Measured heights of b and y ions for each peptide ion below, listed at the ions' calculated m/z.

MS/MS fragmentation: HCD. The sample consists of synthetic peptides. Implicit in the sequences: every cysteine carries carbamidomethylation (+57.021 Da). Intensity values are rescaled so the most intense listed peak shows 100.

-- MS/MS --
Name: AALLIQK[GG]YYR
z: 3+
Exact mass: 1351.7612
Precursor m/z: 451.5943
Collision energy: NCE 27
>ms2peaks
143.081 [50] (b2)
175.119 [17] (y1)
256.166 [40] (b3)
338.182 [33] (y2)
369.250 [18] (b4)
372.195 [14] (y4++)
436.225 [30] (y5++)
482.334 [5] (b5)
492.767 [97] (y6++)
501.246 [61] (y3)
549.309 [59] (y7++)
605.851 [49] (y8++)
610.392 [1] (b6)
641.369 [12] (y9++)
743.383 [69] (y4)
871.442 [100] (y5)
984.526 [58] (y6)
1097.610 [11] (y7)

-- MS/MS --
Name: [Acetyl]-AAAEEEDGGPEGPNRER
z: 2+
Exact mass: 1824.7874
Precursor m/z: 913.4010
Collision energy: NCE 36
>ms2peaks
175.119 [7] (y1)
185.092 [8] (b2)
256.129 [8] (b3)
304.162 [2] (y2)
385.172 [4] (b4)
477.741 [3] (y8++)
506.252 [3] (y9++)
514.214 [1] (b5)
534.763 [100] (y10++)
592.276 [7] (y11++)
656.797 [2] (y12++)
721.319 [1] (y13++)
728.380 [4] (y6)
1068.518 [1] (y10)

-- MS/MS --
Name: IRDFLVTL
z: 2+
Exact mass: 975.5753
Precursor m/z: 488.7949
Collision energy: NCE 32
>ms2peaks
132.102 [41] (y1)
233.150 [97] (y2)
270.192 [4] (b2)
323.190 [1] (b5++)
385.219 [7] (b3)
423.248 [8] (b7++)
532.288 [25] (b4)
645.372 [100] (b5)
744.440 [100] (b6)
845.488 [19] (b7)

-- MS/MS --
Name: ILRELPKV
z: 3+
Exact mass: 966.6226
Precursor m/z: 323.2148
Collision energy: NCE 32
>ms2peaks
118.086 [6] (y1)
246.181 [9] (y2)
256.663 [3] (b4++)
343.234 [8] (y3)
371.235 [21] (y6++)
383.277 [5] (b3)
427.777 [4] (y7++)
512.319 [100] (b4)
625.403 [3] (b5)

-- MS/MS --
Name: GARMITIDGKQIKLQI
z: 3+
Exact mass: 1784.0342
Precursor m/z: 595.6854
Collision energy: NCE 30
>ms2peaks
132.102 [67] (y1)
260.160 [22] (y2)
435.792 [10] (y7++)
464.303 [52] (y8++)
501.340 [21] (y4)
529.292 [43] (b5)
586.316 [51] (b11++)
614.424 [19] (y5)
630.339 [59] (b6)
642.858 [58] (b12++)
706.906 [38] (b13++)
742.482 [35] (y6)
743.423 [43] (b7)
763.448 [55] (b14++)
827.477 [22] (b15++)
858.450 [100] (b8)
915.472 [36] (b9)
1043.567 [19] (b10)

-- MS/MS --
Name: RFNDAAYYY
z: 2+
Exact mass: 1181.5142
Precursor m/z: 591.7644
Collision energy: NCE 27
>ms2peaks
182.081 [29] (y1)
302.646 [1] (b5++)
338.164 [2] (b6++)
345.145 [35] (y2)
419.696 [1] (b7++)
533.247 [6] (b4)
604.284 [5] (b5)
675.321 [48] (b6)
838.384 [100] (b7)
1001.448 [30] (b8)

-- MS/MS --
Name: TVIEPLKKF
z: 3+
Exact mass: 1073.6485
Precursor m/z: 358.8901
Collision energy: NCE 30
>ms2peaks
166.086 [28] (y1)
201.123 [36] (b2)
294.181 [33] (y2)
314.207 [2] (b3)
316.710 [72] (y5++)
381.231 [3] (y6++)
422.276 [35] (y3)
437.773 [7] (y7++)
487.308 [3] (y8++)
535.360 [10] (y4)
632.413 [100] (y5)
761.456 [15] (y6)
874.540 [3] (y7)

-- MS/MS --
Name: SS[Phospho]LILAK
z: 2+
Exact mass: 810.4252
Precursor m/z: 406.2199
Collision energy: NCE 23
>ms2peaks
147.113 [42] (y1)
218.150 [49] (y2)
255.038 [26] (b2)
279.205 [2] (y5++)
331.234 [86] (y3)
368.122 [6] (b3)
444.318 [100] (y4)
481.206 [14] (b4)
557.402 [61] (y5)
594.290 [3] (b5)
724.400 [16] (y6)